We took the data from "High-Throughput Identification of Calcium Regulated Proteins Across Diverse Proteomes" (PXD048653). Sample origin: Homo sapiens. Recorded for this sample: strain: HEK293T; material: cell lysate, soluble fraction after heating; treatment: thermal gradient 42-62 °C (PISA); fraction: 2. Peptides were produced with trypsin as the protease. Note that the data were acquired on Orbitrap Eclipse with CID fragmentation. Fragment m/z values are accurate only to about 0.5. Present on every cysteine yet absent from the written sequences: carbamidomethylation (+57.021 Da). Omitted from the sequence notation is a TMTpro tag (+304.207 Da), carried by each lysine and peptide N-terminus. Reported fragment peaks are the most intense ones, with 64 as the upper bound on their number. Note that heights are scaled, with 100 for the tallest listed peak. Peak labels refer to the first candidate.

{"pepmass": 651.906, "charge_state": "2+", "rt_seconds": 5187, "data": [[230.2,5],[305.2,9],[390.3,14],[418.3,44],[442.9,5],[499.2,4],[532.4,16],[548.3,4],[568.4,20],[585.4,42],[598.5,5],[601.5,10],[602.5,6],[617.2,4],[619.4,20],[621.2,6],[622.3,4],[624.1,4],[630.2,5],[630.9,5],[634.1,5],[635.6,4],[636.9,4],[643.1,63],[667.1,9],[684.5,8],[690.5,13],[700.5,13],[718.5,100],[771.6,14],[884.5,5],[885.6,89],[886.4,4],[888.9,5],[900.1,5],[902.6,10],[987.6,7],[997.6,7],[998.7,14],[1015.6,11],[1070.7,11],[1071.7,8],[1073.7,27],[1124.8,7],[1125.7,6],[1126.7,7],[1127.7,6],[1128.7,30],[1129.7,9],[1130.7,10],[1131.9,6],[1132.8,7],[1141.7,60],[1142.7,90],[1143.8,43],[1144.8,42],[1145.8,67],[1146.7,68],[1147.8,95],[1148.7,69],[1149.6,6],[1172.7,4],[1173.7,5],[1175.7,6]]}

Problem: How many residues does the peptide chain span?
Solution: It contains 9 residues.

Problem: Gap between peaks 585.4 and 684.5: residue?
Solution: gap=99.1; residue=valine (V); residue mass=99.1

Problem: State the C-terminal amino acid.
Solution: Arginine, R.

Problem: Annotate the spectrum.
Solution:
mz,ion
585.4,y5
684.5,y6 +V
771.6,y7 +S
885.6,y8 +N
418.3,b1 +L
532.4,b2 +N
619.4,b3 +S
718.5,b4 +V
902.6,b6 +PS
1015.6,b7 +I
1128.7,b8 +L
568.4,y5-NH3
601.5,b3-H2O
700.5,b4-H2O
884.5,b6-H2O
997.6,b7-H2O
998.7,b7-NH3
390.3,a1
690.5,a4
987.6,a7
643.1,precursor-H2O++
886.4,y8 13C
1129.7,b8 13C

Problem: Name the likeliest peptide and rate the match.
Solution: {"LNSVPSILR": "high, 99%"}

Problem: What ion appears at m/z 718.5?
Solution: m/z 718.5 is b4: the first 4 residues (LNSV), charge 1+.